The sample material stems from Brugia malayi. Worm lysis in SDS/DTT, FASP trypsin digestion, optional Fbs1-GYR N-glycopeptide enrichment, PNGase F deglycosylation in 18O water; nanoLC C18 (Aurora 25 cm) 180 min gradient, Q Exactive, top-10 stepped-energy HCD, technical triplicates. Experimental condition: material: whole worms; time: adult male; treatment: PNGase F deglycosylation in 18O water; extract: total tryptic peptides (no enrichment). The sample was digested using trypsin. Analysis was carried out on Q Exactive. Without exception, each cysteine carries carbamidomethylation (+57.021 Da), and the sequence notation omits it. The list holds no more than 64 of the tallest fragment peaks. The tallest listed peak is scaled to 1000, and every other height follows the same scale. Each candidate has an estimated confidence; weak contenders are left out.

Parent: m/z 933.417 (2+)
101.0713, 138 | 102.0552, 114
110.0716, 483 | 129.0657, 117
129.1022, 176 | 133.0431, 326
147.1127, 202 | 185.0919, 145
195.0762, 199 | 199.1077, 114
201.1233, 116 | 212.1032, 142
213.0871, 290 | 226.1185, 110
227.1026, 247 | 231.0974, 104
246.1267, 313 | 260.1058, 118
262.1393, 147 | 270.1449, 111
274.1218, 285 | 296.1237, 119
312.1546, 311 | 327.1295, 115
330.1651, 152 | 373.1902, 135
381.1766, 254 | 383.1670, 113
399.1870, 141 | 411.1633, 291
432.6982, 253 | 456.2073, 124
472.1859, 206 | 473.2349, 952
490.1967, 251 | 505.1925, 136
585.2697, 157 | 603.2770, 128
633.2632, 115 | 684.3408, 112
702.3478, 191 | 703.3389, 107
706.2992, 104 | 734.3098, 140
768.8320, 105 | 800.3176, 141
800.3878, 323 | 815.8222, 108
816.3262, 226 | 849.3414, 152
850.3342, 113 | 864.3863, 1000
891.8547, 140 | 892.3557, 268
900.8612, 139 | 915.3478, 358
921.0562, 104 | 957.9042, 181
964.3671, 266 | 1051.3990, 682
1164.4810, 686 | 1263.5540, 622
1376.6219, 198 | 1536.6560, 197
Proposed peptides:
1. ETVCIVLSDDTCPNDK [very high, 99%]
Modifications: only the fixed ones | Intensity explained: 57% | Taxon: Brugia malayi | Residues the ladder does not order: E1-T2, P13-N14
Ion assignments: y4 at 473.2349; y10 at 1164.4810; y9 at 1051.3990; y11 at 1263.5540; imm(C(cam)) at 133.0431; int. CI-CO at 246.1267; b3-H2O at 312.1546; b2-H2O at 213.0871; int. CI at 274.1218; y8 at 964.3671; b4 at 490.1967; b4-H2O at 472.1859; y1 at 147.1127; y12 at 1376.6219; y13 at 1536.6560; b6 at 702.3478; y1-H2O at 129.1022; b5-H2O at 585.2697; y7 at 849.3414; b3 at 330.1651; y2 at 262.1393; int. PN at 212.1032; y6 at 734.3098; int. VCI at 373.1902; b5 at 603.2770; y4-NH3 at 456.2073; int. VC at 260.1058; int. TV at 201.1233; y5 at 633.2632; int. PND at 327.1295; a1 at 102.0552; b6-H2O at 684.3408; y13(2+) at 768.8320; b2 at 231.0974
Likely interfering peptide: DSAHPEYDPESSIDSSTIPSQM[Oxidation]GSNK/3 at m/z 932.40, with b4 at 411.1633; b7 at 800.3176; y8 at 864.3863; b8 at 915.3478